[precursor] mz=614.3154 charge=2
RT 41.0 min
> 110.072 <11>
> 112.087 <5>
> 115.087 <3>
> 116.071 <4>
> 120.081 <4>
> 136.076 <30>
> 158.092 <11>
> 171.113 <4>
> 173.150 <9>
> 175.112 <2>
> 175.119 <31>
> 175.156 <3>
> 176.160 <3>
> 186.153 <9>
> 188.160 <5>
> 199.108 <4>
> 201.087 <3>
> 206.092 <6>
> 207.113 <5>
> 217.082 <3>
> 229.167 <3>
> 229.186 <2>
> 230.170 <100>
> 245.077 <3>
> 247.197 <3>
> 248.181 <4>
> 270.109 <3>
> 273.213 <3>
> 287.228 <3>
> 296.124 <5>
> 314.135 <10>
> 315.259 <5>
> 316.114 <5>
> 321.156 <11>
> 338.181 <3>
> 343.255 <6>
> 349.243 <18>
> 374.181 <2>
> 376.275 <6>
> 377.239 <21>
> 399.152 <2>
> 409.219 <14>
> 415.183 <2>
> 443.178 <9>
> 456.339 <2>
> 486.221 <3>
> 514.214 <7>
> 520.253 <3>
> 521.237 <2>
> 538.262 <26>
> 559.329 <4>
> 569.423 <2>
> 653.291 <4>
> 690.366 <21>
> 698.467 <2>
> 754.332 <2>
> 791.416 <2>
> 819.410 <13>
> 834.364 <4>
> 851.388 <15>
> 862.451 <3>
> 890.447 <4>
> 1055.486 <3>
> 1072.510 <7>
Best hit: (tmt)-FPTDEAYR
Match probability: 0.99
Competing matches: none
Modifications: a TMT 6/10/11-plex tag on the N-terminus
Formula: C53[13C]4H83N12[15N]O17
Calculated monoisotopic mass: 1226.6134 Da
Error: +2.3 ppm
Intensity explained: 76%
Cleavages seen: 7 of 7
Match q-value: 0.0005
Taxon: Pisum sativum
Assignments: 230.170 [cleaved tag]; 175.119 [y1+]; 136.076 [Imm-Y]; 538.262 [y4+]; 377.239 [b1+]; 690.366 [b4+]; 349.243 [a1+]; 851.388 [y7+]; 409.219 [y3+]; 819.410 [b5+]; 158.092 [y1-NH3+]; 321.156 [y2-NH3+]; 314.135 [PTD internal]; 443.178 [PTDE internal]; 514.214 [PTDEA internal]; 296.124 [PTD-H2O internal]; 112.087 [Imm-R-NH3]; 316.114 [DEA internal]; 199.108 [PT internal]; 834.364 [y7-NH3+]; 890.447 [b6+]; 120.081 [Imm-F]; 653.291 [y5+]; 171.113 [PT-CO internal]; 245.077 [DE internal]; 201.087 [EA internal]; 338.181 [y2+]; 217.082 [TD internal]; 862.451 [a6+]; 520.253 [y4-H2O+]; 791.416 [a5+]; 754.332 [y6+]; 521.237 [y4-NH3+]

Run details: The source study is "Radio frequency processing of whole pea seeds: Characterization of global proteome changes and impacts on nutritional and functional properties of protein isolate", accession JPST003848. The sample was taken from Lathyrus oleraceus subsp. oleraceus. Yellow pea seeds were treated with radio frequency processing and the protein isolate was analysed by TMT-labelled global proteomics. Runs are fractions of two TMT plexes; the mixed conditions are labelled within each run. Proteolysis: trypsin. Measured on Q Exactive (HCD).